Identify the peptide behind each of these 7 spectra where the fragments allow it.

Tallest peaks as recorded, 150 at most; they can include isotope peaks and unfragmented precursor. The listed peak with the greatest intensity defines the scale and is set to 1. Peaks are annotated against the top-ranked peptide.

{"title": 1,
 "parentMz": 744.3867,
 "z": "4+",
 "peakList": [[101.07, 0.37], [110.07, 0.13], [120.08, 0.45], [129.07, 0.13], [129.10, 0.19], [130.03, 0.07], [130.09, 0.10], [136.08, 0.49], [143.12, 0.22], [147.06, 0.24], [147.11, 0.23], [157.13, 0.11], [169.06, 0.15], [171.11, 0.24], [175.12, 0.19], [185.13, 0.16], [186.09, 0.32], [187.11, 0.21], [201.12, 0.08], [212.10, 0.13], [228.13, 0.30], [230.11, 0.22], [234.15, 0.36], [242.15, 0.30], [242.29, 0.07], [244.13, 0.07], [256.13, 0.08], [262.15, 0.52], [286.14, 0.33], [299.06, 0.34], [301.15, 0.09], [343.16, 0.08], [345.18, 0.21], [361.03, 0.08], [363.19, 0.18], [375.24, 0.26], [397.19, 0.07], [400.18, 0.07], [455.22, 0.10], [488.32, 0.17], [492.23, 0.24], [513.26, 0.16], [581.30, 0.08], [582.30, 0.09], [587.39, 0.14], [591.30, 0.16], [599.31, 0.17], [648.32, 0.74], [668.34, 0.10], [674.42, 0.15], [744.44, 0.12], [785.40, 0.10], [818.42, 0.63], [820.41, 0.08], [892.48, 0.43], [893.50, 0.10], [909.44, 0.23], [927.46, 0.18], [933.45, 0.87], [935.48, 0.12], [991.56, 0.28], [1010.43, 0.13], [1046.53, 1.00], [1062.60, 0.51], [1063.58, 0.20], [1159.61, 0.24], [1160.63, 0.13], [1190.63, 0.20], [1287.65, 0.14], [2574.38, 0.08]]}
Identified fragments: y10 (1046.53); y9 (933.45); y6 (648.32); y8 (818.42); Q immonium (101.07); y2 (234.15); LGD internal (286.14); b2 (186.09); LGA internal (242.15); GLG internal (228.13); y11 (1159.61); y4 (492.23); y1 (147.11); y3-H2O (345.18); y1-H2O (129.10); y3 (363.19); b6 (599.31); y5 (591.30); b2-NH3 (169.06); y1-NH3 (130.09); b7-H2O (668.34); b6-H2O 13C (582.30); TQA internal (301.15); b6-H2O (581.30); DVQ internal (343.16); GDVQ internal (400.18)
Ranking:
- GQTQALSVC[+71.0371]TLGALGDVQILDGLGVEESK with an M+2 precursor 0.90
Protein match: Polyribonucleotide nucleotidyltransferase (pnp, P50849)
Precursor neutral mass: 2973.518 Da (M+2 peak)

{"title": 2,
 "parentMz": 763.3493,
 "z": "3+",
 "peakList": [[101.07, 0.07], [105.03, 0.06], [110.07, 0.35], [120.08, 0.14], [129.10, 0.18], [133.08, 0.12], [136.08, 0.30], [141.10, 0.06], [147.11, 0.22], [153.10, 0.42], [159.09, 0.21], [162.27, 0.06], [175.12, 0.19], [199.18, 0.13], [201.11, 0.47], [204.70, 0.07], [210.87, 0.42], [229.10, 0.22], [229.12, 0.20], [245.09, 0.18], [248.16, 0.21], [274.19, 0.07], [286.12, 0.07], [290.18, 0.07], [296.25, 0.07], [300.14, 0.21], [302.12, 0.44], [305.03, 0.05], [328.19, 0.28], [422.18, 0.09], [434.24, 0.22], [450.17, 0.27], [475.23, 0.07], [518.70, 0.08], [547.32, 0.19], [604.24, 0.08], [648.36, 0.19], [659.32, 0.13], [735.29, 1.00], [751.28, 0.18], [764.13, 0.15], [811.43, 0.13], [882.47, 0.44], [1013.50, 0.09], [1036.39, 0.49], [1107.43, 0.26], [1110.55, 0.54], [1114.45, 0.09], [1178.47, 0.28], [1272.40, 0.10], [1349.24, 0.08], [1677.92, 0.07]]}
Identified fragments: b8 (735.29); y9 (1110.55); b11 (1036.39); MP-CO internal (201.11); y7 (882.47); PM[Oxidation]G internal (302.12); H immonium (110.07); Y immonium (136.08); b13 (1178.47); b5 (450.17); b12 (1107.43); y3 (434.24); MP internal (229.10); y1 (147.11); APM internal (300.14); y2 (248.16); W immonium (159.09); y4 (547.32); PM[Oxidation] internal (245.09); y1-H2O (129.10); y6 (811.43); a5 (422.18); y8 (1013.50); b7 (604.24); b11++ (518.70)
Ranking:
- AN[Ammonia-loss]SGHPGMPM[Oxidation]GAAPMAYTLWTK 0.35
- AN[Ammonia-loss]SGHPGM[Oxidation]PMGAAPMAYTLWTK 0.30
Positional isomers that this scan does not fully resolve.
Precursor neutral mass: 2287.026 Da

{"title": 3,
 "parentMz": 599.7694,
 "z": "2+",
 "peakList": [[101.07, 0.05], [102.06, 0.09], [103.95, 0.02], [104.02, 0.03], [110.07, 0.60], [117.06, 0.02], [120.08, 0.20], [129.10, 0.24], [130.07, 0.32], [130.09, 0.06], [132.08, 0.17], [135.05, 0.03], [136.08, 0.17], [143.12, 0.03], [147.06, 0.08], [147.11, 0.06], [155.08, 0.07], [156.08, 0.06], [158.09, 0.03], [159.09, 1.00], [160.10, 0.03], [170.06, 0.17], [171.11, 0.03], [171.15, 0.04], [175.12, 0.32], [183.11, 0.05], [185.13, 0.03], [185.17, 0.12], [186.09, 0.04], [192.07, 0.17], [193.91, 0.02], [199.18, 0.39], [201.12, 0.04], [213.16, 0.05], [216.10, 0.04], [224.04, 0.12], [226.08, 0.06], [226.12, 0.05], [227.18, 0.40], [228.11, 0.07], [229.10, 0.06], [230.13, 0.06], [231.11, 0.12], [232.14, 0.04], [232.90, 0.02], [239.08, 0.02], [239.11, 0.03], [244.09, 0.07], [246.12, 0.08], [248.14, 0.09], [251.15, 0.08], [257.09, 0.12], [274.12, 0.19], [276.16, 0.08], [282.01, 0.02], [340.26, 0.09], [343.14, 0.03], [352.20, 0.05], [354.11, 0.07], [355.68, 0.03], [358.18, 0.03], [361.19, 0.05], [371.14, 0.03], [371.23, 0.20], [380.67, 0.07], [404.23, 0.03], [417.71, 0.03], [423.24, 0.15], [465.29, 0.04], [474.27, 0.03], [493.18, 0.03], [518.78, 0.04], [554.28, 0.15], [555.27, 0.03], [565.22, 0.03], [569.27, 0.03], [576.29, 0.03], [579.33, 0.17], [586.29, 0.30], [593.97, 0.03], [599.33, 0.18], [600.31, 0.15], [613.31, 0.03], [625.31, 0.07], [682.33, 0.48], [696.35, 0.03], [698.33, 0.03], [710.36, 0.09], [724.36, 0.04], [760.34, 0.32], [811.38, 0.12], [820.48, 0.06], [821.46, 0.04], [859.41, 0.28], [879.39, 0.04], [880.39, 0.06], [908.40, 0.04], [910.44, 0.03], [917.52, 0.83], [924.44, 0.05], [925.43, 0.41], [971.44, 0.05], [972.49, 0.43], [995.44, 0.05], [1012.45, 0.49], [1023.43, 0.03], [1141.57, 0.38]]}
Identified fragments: W immonium (159.09); y9 (1012.45); y6 (682.33); y8 (925.43); y1 (175.12); F immonium (120.08); b2 (274.12); y4 (554.28); y3 (423.24); y7 (811.38); a2 (246.12); y2 (276.16); y5 (625.31); y8-NH3 (908.40); y1-NH3 (158.09); b3-NH3 (371.14); W immonium 13C (160.10)
Ranking:
- WSNQ[Deamidated]GAMFTR 0.98
Molecular formula: C52H75N15O16S
Protein match: Succinate dehydrogenase flavoprotein subunit (sdhA, P08065)
Precursor neutral mass: 1197.524 Da
Order not shown by the fragments: none

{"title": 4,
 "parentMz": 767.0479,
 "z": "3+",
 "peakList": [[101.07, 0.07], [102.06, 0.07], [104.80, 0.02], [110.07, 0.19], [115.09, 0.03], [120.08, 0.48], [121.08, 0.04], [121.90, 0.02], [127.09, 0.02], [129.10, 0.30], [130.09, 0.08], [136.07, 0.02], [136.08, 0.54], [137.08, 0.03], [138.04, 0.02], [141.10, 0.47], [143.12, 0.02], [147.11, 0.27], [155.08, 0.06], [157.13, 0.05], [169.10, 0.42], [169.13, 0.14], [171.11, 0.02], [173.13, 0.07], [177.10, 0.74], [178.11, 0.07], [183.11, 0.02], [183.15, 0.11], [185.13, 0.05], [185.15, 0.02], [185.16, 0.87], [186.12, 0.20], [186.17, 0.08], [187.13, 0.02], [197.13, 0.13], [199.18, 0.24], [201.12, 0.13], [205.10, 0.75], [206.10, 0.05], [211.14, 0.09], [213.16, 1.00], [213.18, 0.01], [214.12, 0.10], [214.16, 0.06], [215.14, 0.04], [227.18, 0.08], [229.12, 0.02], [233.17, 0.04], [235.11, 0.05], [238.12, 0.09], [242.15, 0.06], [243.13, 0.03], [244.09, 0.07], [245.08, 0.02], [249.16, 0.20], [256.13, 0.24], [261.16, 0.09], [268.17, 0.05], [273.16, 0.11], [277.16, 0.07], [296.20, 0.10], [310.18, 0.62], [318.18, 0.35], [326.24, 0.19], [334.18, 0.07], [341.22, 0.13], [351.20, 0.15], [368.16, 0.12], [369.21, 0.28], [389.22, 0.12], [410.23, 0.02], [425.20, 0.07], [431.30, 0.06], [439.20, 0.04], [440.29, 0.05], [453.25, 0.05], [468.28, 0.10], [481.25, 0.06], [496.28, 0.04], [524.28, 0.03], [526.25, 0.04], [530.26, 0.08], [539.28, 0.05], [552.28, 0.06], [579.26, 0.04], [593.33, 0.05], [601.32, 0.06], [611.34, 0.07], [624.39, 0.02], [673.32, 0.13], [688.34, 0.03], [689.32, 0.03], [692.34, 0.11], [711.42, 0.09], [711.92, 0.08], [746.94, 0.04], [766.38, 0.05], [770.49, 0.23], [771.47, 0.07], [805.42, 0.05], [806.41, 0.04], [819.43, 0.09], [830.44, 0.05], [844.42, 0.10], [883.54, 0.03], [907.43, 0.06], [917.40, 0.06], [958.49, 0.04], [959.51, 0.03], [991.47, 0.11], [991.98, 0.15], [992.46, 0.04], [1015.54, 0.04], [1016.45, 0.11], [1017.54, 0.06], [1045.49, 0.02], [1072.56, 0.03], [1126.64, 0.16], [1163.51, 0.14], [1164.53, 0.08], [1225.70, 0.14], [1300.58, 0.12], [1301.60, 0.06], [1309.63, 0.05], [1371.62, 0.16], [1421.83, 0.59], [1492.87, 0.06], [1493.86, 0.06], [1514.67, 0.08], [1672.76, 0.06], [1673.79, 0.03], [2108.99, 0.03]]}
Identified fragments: b2 (205.10); a2 (177.10); y2 (310.18); Y immonium (136.08); F immonium (120.08); b3 (318.18); y1-H2O (129.10); IPAS internal (369.21); y1 (147.11); PAS internal (256.13); H immonium (110.07); y11 (1371.62); y9 (1163.51); y5 (673.32); y10 (1300.58); y17++ (991.47); y8 (1016.45); PASLV internal (468.28); PAS-H2O internal (238.12); y12 (1514.67); y1-NH3 (130.09); y3 (425.20); E immonium (102.06); PASLVE[Methyl] internal (611.34); a2 13C (178.11); y7 (917.40); y15++ (907.43); b2 13C (206.10); F immonium 13C (121.08); y4 (526.25); Y immonium 13C (137.08)
Ranking:
- GFIPASLVE[Methyl]AHFVEDFTDYK 0.90
Molecular formula: C109H155N23O32
Protein match: Small ribosomal subunit protein bS1 homolog (ypfD, P38494)
Precursor neutral mass: 2298.122 Da
Order not shown by the fragments: G1-F2, P4-A5, S6-V8, E14-D15

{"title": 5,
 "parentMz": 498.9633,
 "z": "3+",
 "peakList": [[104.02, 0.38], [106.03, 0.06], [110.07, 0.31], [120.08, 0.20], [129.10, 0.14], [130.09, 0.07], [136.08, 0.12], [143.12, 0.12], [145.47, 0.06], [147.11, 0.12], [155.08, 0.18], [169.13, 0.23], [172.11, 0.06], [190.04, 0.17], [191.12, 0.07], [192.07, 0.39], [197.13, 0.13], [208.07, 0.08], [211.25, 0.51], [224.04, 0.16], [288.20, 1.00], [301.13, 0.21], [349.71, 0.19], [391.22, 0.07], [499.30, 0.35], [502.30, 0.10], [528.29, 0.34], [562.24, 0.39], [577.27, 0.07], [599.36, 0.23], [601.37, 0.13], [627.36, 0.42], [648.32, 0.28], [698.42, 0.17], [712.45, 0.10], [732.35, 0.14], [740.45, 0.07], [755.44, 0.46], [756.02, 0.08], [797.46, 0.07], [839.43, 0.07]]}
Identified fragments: y2 (288.20); y7 (755.44); b6 (627.36); b5 (528.29); a6 (599.36); y6++ (349.71); y6 (698.42); y5 (601.37); y4 (502.30); b8 (797.46); y1-NH3 (172.11)
Ranking:
- GRVSQVLGPVVDVR[Methyl] 0.90
Molecular formula: C65H115N21O19
Protein match: ATP synthase subunit beta (atpD, P37809)
Precursor neutral mass: 1493.868 Da
Order not shown by the fragments: G1-Q5, V11-D12, V13-R14

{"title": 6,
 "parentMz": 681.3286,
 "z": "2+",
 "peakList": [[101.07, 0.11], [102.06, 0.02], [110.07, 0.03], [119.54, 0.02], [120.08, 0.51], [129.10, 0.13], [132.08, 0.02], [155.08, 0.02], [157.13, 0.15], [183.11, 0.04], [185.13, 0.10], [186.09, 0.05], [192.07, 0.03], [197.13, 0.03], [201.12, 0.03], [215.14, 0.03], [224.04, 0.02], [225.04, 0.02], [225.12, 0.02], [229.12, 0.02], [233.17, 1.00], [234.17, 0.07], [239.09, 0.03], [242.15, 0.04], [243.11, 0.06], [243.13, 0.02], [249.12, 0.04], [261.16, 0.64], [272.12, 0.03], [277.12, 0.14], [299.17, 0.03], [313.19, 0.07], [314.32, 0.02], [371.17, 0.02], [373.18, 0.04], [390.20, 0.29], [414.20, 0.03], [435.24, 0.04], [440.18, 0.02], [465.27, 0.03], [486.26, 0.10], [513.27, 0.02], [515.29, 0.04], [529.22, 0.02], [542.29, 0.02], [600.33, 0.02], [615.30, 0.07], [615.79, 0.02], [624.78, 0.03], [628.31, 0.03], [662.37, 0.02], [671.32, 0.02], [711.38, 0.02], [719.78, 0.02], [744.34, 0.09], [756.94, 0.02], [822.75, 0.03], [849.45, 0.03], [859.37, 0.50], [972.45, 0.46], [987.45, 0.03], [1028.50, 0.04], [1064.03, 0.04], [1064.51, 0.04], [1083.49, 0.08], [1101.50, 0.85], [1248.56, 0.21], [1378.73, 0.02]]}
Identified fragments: a2 (233.17); y9 (1101.50); b2 (261.16); F immonium (120.08); y7 (859.37); y8 (972.45); b3 (390.20); y10 (1248.56); FE internal (277.12); y1-H2O (129.10); y4 (486.26); y6 (744.34); y9-H2O (1083.49); a2 13C (234.17); y5 (615.30); FE-CO internal (249.12); y3 (373.18); y10++ (624.78); EI-CO internal (215.14); ID-CO internal (201.12); EI-H2O internal (225.12); y10-H2O++ (615.79); EI internal (243.13); ID internal (229.12); E immonium (102.06)
Ranking:
- LFEIDEELN[Ammonia-loss]EK 0.75
Precursor neutral mass: 1360.643 Da

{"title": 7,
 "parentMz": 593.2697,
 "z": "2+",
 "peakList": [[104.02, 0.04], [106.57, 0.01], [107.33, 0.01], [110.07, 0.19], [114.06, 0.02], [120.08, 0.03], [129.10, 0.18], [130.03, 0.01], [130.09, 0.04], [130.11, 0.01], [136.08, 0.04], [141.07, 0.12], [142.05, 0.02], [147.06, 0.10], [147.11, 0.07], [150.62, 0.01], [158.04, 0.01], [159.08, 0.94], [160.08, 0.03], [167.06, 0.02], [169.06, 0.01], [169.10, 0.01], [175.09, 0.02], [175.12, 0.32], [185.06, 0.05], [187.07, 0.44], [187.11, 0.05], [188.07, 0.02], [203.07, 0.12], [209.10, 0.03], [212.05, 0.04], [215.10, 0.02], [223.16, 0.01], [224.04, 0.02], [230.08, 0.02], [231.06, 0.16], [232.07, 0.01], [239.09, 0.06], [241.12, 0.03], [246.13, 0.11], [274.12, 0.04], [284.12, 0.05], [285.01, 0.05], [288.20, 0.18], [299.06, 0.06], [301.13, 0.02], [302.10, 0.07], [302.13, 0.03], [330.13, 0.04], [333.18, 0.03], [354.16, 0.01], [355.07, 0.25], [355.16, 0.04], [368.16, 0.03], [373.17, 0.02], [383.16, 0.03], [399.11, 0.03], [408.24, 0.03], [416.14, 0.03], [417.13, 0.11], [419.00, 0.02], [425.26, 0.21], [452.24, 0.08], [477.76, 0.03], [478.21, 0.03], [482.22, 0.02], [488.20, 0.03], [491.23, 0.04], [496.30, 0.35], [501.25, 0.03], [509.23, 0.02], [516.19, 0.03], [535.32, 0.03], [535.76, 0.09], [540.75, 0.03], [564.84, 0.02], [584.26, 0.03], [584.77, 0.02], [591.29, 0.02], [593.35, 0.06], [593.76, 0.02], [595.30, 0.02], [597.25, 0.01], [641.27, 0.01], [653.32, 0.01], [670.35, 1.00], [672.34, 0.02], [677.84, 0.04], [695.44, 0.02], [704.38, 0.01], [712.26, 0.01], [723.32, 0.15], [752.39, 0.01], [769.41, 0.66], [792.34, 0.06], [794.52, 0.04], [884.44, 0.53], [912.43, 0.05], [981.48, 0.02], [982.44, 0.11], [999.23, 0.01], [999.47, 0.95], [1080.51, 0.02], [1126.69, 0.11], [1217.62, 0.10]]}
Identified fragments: y5 (670.35); y8 (999.47); a2 (159.08); y6 (769.41); y7 (884.44); b2 (187.07); y4 (496.30); y1 (175.12); y3 (425.26); H immonium (110.07); y2 (288.20); N[+0.9840]D internal (231.06); N[+0.9840]D-CO internal (203.07); b4 (417.13); y8-NH3 (982.44); VC[+71.0371]-CO internal (246.13); y9++ (535.76); b3 (302.10); DV-CO internal (187.11); y8-H2O++ (491.23); VC[+71.0371] internal (274.12); N[+0.9840]DV internal (330.13); b5 (516.19); AH internal (209.10); a5 (488.20); b4-H2O (399.11); a2 13C (160.08); p-H2O++ (584.26); y3-NH3 (408.24); DV internal (215.10); b2 13C (188.07); VC[+71.0371]AH internal (482.22); y6-NH3 (752.39); y5-NH3 (653.32); b2-H2O (169.06); N[+0.9840]D internal 13C (232.07)
Ranking:
- DAN[+0.9840]DVC[+71.0371]AHIR 0.90
Protein match: Triosephosphate isomerase (tpiA, P27876)
Precursor neutral mass: 1184.525 Da

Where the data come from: The sample was obtained from Bacillus subtilis subsp. subtilis str. 168. Peptides were produced with trypsin as the protease. Instrument = Q Exactive.